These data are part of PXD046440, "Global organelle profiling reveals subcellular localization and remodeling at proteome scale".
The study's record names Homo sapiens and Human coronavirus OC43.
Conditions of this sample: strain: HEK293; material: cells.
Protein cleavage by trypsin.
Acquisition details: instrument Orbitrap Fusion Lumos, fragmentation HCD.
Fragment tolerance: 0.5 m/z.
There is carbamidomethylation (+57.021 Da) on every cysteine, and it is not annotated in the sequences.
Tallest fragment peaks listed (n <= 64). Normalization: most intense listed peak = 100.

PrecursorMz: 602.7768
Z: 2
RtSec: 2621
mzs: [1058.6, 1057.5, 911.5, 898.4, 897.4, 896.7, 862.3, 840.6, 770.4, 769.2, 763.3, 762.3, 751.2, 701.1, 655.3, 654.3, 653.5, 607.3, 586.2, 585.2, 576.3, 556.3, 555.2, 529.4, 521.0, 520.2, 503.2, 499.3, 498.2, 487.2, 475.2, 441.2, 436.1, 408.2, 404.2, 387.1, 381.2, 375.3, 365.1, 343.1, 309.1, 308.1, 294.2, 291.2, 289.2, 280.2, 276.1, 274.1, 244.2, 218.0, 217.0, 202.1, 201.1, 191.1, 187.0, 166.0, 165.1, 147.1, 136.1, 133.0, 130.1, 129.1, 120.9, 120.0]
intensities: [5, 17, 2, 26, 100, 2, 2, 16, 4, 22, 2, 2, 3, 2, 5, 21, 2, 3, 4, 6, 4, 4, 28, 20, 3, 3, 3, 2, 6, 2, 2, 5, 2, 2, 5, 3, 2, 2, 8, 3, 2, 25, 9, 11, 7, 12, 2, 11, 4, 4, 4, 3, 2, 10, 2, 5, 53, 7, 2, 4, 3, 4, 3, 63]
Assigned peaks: 147.1 = y1 +K; 294.2 = y2 +F; 441.2 = y3 +F; 498.2 = y4 +G; 555.2 = y5 +G; 654.3 = y6 +V; 769.2 = y7 +D; 840.6 = y8 +A; 897.4 = y9 +G; 1057.5 = y10 +C; 529.4 = y10 2+; 308.1 = b2 +FC; 365.1 = b3 +G; 436.1 = b4 +A; 911.5 = b9; 129.1 = y1-H2O; 276.1 = y2-H2O; 280.2 = a2; 408.2 = a4; 499.3 = y4 M+1; 556.3 = y5 M+1; 655.3 = y6 M+1; 770.4 = y7 M+1; 898.4 = y9 M+1
Likeliest peptide: FCGADVGGFFK
Estimated confidence: 99%
Lower-ranked matches: none
PTMs: only the fixed ones | Explained intensity: 57% | Cleavages seen: 10 of 10 | Species: Homo sapiens | Specificity: one end was not made by the enzyme | Residues the ladder does not order: none